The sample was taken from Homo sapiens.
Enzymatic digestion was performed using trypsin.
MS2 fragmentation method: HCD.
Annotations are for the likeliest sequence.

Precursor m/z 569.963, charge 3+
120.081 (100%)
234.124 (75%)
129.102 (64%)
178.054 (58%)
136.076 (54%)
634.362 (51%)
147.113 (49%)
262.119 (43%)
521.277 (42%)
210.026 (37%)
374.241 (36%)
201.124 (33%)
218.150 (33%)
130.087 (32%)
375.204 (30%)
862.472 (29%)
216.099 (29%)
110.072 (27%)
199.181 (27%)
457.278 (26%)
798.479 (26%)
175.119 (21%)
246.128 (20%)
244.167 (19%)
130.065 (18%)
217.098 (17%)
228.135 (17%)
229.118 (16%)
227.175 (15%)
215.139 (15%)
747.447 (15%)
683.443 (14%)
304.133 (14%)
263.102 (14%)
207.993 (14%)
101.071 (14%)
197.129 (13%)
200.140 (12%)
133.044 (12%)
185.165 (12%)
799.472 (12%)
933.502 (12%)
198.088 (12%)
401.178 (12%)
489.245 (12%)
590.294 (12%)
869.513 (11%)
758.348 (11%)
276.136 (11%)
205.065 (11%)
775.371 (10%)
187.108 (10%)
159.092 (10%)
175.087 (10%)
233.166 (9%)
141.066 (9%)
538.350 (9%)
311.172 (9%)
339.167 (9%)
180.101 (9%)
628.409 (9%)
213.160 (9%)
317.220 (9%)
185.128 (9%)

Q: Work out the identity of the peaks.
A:
- imm(F), 120.08
- y1-18, 129.10
- y1-17, 130.09
- y1, 147.11
- NT-18 internal, 198.09
- II-28 internal, 199.18
- y2-18, 200.14
- y2-17, 201.12
- M(ox)G internal, 205.07
- NT internal, 216.10
- y2, 218.15
- II internal, 227.18
- IN internal, 228.14
- DI internal, 229.12
- a2, 234.12
- b2, 262.12
- M(ox)GV internal, 304.13
- y3, 317.22
- y4, 374.24
- b3, 375.20
- NTNA internal, 401.18
- y5-64, 457.28
- b4, 489.25
- y5, 521.28
- b5, 590.29
- y6, 634.36
- y7-64, 683.44
- y7, 747.45
- b7-17, 758.35
- b7, 775.37
- y8, 862.47
- y9-64, 869.51
- y9, 933.50

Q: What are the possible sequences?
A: NFINTNAADIIM(ox)GVAK, confident

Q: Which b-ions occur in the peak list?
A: b2, b3, b4, b5 and b7.

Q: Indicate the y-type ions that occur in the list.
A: y1, y2, y3, y4, y5, y6, y7, y8 and y9.